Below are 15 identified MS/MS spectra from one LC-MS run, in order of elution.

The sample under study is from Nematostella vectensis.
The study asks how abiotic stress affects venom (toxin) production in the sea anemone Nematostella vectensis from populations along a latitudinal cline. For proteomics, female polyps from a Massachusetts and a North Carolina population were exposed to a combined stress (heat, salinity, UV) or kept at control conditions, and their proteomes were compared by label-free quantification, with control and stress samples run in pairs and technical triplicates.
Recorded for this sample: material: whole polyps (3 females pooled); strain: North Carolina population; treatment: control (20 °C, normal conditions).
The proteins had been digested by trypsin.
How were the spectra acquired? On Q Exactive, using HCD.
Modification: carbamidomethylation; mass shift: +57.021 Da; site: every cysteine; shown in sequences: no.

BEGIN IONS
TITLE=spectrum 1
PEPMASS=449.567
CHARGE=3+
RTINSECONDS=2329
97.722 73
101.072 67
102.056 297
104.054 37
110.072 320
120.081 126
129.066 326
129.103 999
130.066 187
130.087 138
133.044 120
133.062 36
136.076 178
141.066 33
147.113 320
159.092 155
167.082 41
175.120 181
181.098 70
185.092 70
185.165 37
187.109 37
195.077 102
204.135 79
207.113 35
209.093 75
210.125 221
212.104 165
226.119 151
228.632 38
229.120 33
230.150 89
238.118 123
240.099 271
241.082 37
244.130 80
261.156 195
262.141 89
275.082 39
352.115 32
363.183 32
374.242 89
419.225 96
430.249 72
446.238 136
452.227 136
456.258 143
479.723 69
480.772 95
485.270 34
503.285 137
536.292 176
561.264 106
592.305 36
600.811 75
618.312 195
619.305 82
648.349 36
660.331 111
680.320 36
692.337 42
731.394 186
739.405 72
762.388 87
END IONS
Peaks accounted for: 129.103: y1-H2O, 147.113: y1, 102.056: a1, 240.099: b2-H2O, 261.156: y2, 618.312: y5, 731.394: y6, 536.292: y9-H2O(2+), 130.087: y1-NH3, 503.285: y4, 480.772: y8(2+), 374.242: y3, 244.130: y2-NH3, 600.811: y10-NH3(2+), 430.249: y7(2+), 101.072: imm(Q), 241.082: b2-NH3, 485.270: y4-H2O
Peptide matches:
#1 EQETKLDEINK, very high

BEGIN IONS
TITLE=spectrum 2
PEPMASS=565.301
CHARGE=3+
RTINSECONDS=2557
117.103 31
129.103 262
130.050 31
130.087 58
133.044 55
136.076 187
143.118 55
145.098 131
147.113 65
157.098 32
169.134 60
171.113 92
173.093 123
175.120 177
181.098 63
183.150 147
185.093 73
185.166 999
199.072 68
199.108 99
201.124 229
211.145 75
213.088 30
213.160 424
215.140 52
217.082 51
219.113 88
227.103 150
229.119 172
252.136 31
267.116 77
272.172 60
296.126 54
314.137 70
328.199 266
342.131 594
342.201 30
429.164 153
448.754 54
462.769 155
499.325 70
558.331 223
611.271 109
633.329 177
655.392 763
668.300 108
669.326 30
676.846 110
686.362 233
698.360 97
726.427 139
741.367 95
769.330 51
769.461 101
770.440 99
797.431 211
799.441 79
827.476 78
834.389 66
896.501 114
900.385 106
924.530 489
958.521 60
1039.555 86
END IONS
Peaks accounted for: 185.166: a2, 655.392: y6, 342.131: int PED, 924.530: y9, 213.160: b2, 328.199: y6(2+), 201.124: int VE-CO, 633.329: y12(2+), 175.120: y1, 229.119: int VE, 462.769: y9(2+), 429.164: int SPED, 227.103: int PE, 726.427: y7, 145.098: int TA-CO, 173.093: int TA, 676.846: y13(2+), 611.271: int PEDPTA, 199.108: int PT, 741.367: y14(2+), 171.113: int PT-CO, 1039.555: y10, 827.476: y8, 185.093: int SP, 314.137: int ESP, 199.072: int ES-H2O, 181.098: int PT-H2O, 296.126: int ESP-H2O, 217.082: int ES, 157.098: int SP-CO, 342.201: b3, 213.088: int DP
Peptide matches:
#1 LVESPEDPTAPPSAKR, very high

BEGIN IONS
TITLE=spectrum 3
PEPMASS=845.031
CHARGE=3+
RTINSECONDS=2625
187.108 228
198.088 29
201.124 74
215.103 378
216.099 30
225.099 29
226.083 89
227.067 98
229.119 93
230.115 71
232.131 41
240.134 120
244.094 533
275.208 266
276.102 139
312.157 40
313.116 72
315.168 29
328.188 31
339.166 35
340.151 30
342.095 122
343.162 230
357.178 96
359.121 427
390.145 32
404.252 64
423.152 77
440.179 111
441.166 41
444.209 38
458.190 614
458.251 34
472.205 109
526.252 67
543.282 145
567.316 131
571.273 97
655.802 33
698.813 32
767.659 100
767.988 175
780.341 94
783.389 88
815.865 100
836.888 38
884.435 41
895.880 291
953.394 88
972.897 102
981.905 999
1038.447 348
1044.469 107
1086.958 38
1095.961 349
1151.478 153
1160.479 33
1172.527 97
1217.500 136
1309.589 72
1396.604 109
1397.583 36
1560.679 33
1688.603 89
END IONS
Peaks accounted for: 981.905: y16(2+), 458.190: b4, 244.094: int DQ, 359.121: int DQD, 215.103: b2, 1095.961: y18(2+), 1038.447: y17(2+), 895.880: y14(2+), 275.208: y2, 343.162: b3, 187.108: a2, 1151.478: y19-NH3(2+), 543.282: a5, 1217.500: y20(2+), 567.316: y4, 440.179: b4-H2O, 472.205: int DQDI, 1044.469: y8, 972.897: y16-H2O(2+), 815.865: y13(2+), 571.273: b5, 1172.527: y9, 357.178: int QDI, 780.341: y12(2+), 229.119: int DI, 953.394: y15(2+), 783.389: y6, 201.124: int DI-CO, 1309.589: y10, 404.252: y3, 441.166: b4-NH3, 884.435: y7, 1086.958: y18-H2O(2+), 390.145: int QCT, 698.813: y11(2+), 216.099: int DQ-CO, 315.168: a3, 225.099: int SH
Peptide matches:
#1 VDQDIGDCAYSHQCTSEYEKK, very high

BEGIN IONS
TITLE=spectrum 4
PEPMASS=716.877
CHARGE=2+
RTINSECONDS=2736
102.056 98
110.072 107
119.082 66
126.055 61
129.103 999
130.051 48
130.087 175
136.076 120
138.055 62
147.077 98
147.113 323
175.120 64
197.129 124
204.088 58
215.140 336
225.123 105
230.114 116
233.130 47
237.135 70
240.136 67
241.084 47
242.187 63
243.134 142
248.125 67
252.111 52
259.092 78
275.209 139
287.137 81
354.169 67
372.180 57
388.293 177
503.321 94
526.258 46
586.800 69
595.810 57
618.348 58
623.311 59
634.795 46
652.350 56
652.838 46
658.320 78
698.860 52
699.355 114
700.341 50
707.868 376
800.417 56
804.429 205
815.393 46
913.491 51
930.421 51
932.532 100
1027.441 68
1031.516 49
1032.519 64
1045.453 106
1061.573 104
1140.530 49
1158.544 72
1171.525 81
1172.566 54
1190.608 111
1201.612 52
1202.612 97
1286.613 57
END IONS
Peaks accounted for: 129.103: y1-H2O, 707.868: prec-H2O(2+), 215.140: a2, 147.113: y1, 804.429: y6, 388.293: y3, 130.087: y1-NH3, 243.134: b2, 275.209: y2, 1190.608: y9, 1045.453: b8, 225.123: b2-H2O, 1061.573: y8, 932.532: y7, 102.056: a1, 503.321: y4, 259.092: int EE, 1158.544: b9, 586.800: y9-H2O(2+), 1027.441: b8-H2O, 354.169: b3-H2O, 242.187: int LK, 618.348: y5, 595.810: y9(2+), 372.180: b3, 652.350: y10(2+), 930.421: b7, 1140.530: b9-H2O, 241.084: int EE-H2O, 815.393: b6
Peptide matches:
#1 ELEEKWDDLKK, very high

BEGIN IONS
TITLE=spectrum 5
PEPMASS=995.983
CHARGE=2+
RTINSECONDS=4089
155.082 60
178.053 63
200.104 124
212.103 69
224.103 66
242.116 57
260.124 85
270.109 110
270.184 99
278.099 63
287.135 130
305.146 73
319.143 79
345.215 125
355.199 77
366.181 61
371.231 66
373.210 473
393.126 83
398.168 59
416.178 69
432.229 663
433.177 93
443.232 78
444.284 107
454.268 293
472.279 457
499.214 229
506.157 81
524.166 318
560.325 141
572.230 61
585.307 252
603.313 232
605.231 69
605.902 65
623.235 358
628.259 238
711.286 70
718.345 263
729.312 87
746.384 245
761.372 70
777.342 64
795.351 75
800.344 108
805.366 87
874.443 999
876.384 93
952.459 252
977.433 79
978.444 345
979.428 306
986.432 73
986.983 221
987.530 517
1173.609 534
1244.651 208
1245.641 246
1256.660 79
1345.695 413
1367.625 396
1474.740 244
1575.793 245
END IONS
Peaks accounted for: 874.443: y9, 432.229: y4, 1173.609: y11, 987.530: y10, 1345.695: y13, 746.384: y7, 1575.793: y15, 1474.740: y14, 628.259: b6-H2O, 499.214: b5-H2O, 986.983: prec-H2O(2+), 1244.651: y12, 560.325: y5, 287.135: int SAQ, 200.104: int AQ, 270.109: b3-H2O, 800.344: b8-H2O, 729.312: b7-H2O, 260.124: a3, 355.199: int EKP, 986.432: b9-H2O, 416.178: b4, 155.082: int PG, 398.168: b4-H2O
Peptide matches:
#1 ESAQTETAWIGAGEKPGMK, very high

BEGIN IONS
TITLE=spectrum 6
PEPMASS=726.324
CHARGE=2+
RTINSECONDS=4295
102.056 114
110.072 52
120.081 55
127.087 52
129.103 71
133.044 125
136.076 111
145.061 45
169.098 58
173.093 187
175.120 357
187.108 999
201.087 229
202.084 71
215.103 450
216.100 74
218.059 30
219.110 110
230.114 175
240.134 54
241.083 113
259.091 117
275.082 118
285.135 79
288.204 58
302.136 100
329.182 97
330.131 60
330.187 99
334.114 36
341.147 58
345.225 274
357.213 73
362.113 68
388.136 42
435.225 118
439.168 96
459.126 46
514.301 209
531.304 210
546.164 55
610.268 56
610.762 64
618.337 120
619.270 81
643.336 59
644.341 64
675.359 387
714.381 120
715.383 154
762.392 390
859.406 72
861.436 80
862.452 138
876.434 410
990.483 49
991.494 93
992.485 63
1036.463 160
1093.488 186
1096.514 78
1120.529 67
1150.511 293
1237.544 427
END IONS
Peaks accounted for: 187.108: a2, 215.103: b2, 1237.544: y12, 876.434: y8, 762.392: y7, 675.359: y6, 175.120: y1, 1150.511: y11, 345.225: y3, 531.304: y4, 1093.488: y10, 1036.463: y9, 133.044: imm(C(cam)), 618.337: y5, 275.082: int CN, 302.136: b3, 619.270: y12(2+), 859.406: y8-NH3, 202.084: int NS, 362.113: int CNS, 610.762: y12-NH3(2+), 288.204: y2, 341.147: b4-H2O, 610.268: y12-H2O(2+), 145.061: int SG, 218.059: int GC
Peptide matches:
#1 DVSGGCNSGSWGIR, very high

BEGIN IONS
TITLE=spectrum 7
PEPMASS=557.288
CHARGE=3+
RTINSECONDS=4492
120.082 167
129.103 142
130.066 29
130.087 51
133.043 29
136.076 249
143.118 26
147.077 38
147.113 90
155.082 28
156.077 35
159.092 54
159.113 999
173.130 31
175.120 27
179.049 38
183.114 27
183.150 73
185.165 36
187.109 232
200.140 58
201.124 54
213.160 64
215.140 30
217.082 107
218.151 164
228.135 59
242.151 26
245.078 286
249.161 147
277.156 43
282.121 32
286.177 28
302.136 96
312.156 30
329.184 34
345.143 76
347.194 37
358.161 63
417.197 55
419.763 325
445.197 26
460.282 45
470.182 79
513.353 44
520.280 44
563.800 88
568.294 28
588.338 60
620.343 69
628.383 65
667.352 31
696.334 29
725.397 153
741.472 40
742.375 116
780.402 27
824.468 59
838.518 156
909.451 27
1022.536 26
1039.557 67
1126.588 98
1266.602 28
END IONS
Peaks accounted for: 159.113: a2, 245.078: int DE, 187.109: b2, 218.151: y2, 725.397: y6, 129.103: y1-H2O, 742.375: y13(2+), 217.082: int DE-CO, 1126.588: y10, 302.136: b3, 147.113: y1, 563.800: y10(2+), 620.343: y11(2+), 1039.557: y9, 358.161: int DEL, 588.338: y5, 824.468: y7, 228.135: int QV, 200.140: y2-H2O, 417.197: int ELSS, 201.124: y2-NH3, 130.087: y1-NH3, 460.282: y4, 520.280: y9(2+), 347.194: y3, 329.184: y3-H2O, 445.197: int DELS, 242.151: int QL, 1022.536: y9-NH3
Peptide matches:
#1 SVDELSSQVHQLEAK, very high

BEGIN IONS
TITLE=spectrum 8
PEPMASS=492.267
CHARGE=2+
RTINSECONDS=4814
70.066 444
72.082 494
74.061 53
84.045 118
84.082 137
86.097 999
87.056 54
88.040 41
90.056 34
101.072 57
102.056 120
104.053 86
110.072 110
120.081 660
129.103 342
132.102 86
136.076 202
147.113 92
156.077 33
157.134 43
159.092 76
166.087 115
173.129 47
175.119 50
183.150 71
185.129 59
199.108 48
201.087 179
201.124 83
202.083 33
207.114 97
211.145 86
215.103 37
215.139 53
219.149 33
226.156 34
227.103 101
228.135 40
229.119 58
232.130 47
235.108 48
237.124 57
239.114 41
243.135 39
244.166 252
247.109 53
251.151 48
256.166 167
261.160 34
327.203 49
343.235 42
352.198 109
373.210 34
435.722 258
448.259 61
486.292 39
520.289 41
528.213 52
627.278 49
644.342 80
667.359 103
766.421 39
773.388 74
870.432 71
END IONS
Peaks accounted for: 86.097: imm(L/I), 72.082: imm(V), 70.066: imm(P), 129.103: y1-H2O, 435.722: y7(2+), 244.166: y2, 84.082: imm(K-NH3), 102.056: imm(E), 84.045: imm(E-H2O), 227.103: int PE, 147.113: y1, 211.145: b2, 644.342: y5, 159.092: imm(W), 773.388: y6, 870.432: y7, 183.150: a2, 528.213: int PEWD, 627.278: int PEWDV, 199.108: int PE-CO, 343.235: y3, 88.040: imm(D), 215.103: int DV, 226.156: y2-H2O
Peptide matches:
#1 LPEWDVPK, very high

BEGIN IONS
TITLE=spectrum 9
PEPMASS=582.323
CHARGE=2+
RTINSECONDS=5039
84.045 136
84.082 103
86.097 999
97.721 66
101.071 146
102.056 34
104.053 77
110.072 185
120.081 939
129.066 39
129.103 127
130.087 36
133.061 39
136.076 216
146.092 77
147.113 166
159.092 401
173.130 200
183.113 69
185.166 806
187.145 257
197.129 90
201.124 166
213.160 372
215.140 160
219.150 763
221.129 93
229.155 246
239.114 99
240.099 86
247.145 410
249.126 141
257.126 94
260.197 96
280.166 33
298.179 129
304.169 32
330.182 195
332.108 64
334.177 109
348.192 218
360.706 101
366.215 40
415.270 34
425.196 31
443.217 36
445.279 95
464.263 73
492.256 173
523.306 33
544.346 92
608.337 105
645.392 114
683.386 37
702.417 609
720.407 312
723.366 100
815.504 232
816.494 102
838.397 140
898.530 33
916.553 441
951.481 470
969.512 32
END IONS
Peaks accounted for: 86.097: imm(L/I), 185.166: a2, 951.481: y8, 213.160: b2, 136.076: imm(Y), 147.113: y1, 101.071: imm(Q), 838.397: y7, 84.045: imm(Q-NH3), 129.103: y1-H2O, 608.337: y5, 84.082: imm(K-NH3), 723.366: y6, 260.197: y2, 445.279: y4, 130.087: y1-NH3, 443.217: int VLDD
Peptide matches:
#1 LVLDDYGQIK, very high

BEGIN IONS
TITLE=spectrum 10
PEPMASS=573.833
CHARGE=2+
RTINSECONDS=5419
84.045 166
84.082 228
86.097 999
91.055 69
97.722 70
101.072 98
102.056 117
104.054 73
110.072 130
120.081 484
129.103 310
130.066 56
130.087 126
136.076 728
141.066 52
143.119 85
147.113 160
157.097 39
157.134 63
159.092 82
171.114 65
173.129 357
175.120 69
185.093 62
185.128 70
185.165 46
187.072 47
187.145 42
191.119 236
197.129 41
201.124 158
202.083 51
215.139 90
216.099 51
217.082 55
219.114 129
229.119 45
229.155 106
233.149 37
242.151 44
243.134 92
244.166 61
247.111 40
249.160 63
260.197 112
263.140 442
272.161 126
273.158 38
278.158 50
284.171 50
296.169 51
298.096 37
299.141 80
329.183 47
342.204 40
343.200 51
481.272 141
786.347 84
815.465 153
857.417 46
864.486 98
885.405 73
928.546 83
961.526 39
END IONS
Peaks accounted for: 86.097: imm(L/I), 120.081: imm(F), 129.103: y1-H2O, 191.119: a2, 84.082: imm(K-NH3), 84.045: imm(Q-NH3), 147.113: y1, 815.465: y7, 219.114: b2, 130.087: y1-NH3, 260.197: y2, 101.072: imm(Q), 928.546: y8, 342.204: y6-NH3(2+)
Peptide matches:
#1 AFIDQVNVIK, high

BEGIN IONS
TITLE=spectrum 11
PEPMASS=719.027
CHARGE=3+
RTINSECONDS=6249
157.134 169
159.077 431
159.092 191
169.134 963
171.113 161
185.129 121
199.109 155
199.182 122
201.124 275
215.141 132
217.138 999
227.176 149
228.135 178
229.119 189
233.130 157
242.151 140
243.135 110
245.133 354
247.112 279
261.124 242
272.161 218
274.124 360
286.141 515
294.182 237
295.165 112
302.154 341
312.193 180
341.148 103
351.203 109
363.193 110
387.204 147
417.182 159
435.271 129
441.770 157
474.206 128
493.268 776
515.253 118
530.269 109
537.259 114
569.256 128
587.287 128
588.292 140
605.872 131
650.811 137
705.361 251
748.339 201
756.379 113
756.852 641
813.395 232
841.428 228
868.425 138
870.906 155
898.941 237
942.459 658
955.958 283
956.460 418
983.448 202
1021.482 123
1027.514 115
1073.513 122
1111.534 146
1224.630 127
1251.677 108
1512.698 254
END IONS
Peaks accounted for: 942.459: y17(2+), 286.141: int DGL, 159.077: b2, 705.361: y6, 898.941: y16(2+), 294.182: y2, 841.428: y15(2+), 272.161: b3, 983.448: y8, 1111.534: y9, 868.425: y7, 1224.630: y10, 1027.514: y19(2+), 756.379: y13(2+), 351.203: y3
Peptide matches:
#1 TGLSDGLDTALKDYPEQGFK, very high

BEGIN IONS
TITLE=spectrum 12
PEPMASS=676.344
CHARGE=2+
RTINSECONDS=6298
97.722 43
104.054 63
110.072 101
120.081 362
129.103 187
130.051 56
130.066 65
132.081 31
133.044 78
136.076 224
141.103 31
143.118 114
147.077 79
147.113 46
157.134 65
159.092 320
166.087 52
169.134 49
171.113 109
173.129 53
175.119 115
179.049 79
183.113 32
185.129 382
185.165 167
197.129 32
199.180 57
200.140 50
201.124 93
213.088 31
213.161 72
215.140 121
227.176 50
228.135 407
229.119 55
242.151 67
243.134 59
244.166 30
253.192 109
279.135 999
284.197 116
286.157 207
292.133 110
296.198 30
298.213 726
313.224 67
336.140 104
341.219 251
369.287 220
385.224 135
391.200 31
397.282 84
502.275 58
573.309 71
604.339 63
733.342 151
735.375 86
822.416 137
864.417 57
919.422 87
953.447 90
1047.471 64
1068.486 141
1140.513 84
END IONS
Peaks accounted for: 1068.486: y9, 822.416: y7, 284.197: b3, 175.119: y1, 143.118: a2, 171.113: b2, 953.447: y8, 735.375: y6, 604.339: y5, 104.054: imm(M)
Peptide matches:
#1 GLLDMSMSTQIR, high

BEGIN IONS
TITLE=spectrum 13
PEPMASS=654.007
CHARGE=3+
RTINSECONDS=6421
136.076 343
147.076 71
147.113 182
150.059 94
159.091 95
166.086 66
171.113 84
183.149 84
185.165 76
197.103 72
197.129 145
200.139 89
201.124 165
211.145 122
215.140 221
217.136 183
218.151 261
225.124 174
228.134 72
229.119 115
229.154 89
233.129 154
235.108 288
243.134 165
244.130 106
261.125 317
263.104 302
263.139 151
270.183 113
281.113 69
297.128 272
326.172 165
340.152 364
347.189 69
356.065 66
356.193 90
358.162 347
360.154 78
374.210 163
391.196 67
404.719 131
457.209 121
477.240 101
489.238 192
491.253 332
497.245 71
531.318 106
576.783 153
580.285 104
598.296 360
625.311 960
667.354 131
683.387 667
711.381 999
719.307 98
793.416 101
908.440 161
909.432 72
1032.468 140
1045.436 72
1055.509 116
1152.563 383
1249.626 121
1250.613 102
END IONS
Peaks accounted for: 711.381: b7, 625.311: y11(2+), 683.387: a7, 1152.563: y10, 598.296: b6, 218.151: y2, 147.113: y1, 201.124: y2-NH3, 908.440: y8, 576.783: y10(2+), 404.719: b8(2+), 457.209: int PPFD, 1249.626: y11, 1055.509: y9, 531.318: y5, 580.285: b6-H2O, 793.416: y7, 719.307: int PPFDFD, 356.193: b7(2+), 200.139: y2-H2O, 360.154: int PFD, 197.103: b2-NH3, 497.245: b5, 347.189: y3
Peptide matches:
#1 GRPGETLPPFDFDALEAK, high

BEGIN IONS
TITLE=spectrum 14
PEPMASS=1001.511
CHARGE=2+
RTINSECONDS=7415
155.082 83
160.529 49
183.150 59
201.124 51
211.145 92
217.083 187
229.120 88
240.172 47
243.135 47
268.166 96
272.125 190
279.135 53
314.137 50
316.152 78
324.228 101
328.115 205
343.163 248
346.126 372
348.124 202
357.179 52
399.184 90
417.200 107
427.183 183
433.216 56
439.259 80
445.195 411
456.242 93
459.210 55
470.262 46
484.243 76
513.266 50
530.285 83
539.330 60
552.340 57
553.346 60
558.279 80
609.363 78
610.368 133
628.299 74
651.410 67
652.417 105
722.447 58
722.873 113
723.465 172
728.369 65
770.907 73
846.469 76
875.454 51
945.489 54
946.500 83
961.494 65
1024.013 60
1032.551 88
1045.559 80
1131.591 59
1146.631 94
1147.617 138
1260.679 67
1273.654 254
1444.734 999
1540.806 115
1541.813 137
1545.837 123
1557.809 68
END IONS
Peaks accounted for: 1444.734: y13, 445.195: b4, 346.126: b3, 328.115: b3-H2O, 217.083: b2, 427.183: b4-H2O, 1541.813: y14-NH3 M+1, 1540.806: y14-NH3, 722.873: y13(2+), 417.200: a4, 211.145: int IP, 229.120: int EV, 530.285: a5, 558.279: b5, 439.259: int EVIP, 316.152: int SEV, 484.243: int PSEVA, 846.469: y7, 770.907: y14-NH3(2+), 1557.809: y14, 961.494: y8, 183.150: int IP-CO, 1131.591: y10, 201.124: int EV-CO, 314.137: int PSE, 243.135: int LE
Peptide matches:
#1 ESEVIPSEVADTLNTLER, high

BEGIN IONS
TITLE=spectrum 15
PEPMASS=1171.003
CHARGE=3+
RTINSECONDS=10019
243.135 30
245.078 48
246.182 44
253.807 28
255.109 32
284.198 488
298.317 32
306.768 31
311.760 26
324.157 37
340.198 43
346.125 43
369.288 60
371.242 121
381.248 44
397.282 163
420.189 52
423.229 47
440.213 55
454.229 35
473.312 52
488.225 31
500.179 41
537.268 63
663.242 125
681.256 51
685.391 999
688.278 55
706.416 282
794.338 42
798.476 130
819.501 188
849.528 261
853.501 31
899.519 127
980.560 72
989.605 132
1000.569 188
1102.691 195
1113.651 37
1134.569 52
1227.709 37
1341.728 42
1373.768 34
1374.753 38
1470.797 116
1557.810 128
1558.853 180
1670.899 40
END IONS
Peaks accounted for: 685.391: y6, 284.198: b3, 1102.691: b11, 819.501: b8, 1000.569: y9, 397.282: b4, 989.605: b10, 798.476: y7, 1557.810: y14, 899.519: y8, 1470.797: y13, 369.288: a4, 440.213: int LPDN, 473.312: y4, 246.182: y2, 381.248: int AVLP, 1341.728: y12, 1670.899: y15, 1227.709: y11, 1113.651: y10, 324.157: int PPE, 454.229: int PNLE, 243.135: int LE
Peptide matches:
#1 IAVLPPEVGLLPNLETLALSENNLTTLPDNLVK, very high